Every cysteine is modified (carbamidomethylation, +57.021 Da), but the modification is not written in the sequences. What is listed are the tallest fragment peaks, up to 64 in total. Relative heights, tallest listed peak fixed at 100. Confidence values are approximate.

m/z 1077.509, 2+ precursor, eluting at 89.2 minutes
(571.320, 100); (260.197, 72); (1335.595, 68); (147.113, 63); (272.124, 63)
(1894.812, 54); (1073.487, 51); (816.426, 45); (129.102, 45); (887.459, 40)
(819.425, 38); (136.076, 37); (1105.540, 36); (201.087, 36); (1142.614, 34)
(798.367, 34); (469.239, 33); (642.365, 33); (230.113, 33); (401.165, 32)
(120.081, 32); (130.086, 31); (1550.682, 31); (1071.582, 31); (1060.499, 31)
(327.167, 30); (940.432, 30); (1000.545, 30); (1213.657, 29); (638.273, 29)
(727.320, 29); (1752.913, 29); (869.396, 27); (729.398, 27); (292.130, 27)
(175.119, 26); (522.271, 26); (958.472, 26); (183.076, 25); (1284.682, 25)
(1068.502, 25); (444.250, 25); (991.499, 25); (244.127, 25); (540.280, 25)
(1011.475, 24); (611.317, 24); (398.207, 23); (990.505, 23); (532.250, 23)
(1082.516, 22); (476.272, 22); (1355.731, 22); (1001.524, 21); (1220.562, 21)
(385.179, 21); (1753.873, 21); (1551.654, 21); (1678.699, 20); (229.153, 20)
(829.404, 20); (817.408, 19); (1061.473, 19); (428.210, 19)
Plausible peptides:
1. [+42.0106]-ADRFPSLEDFDSGAQTDIK, probability 0.99
Mods: acetylation on the N-terminus
Molecular formula: C93H140N24O35
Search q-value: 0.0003
Observed mass: 2153.003 Da
Peaks accounted for: 260.20 is y2 | 1335.60 is b11 | 147.11 is y1 | 1894.81 is b17 | 1073.49 is b9 | 129.10 is y1-H2O | 819.43 is y8 | 201.09 is a2 | 120.08 is Imm-F | 130.09 is y1-NH3 | 1550.68 is b14 | 958.47 is b8 | 1068.50 is precursor-H2O++ | 532.25 is b4 | 476.27 is y4 | 1220.56 is b10 | 385.18 is b3 | 829.40 is b7

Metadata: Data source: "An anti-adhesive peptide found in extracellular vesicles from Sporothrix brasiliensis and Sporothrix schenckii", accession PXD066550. The sample originates from Sporothrix sp. Digested with trypsin. The fragmentation method was HCD, and the measurements were made on Orbitrap Exploris 480.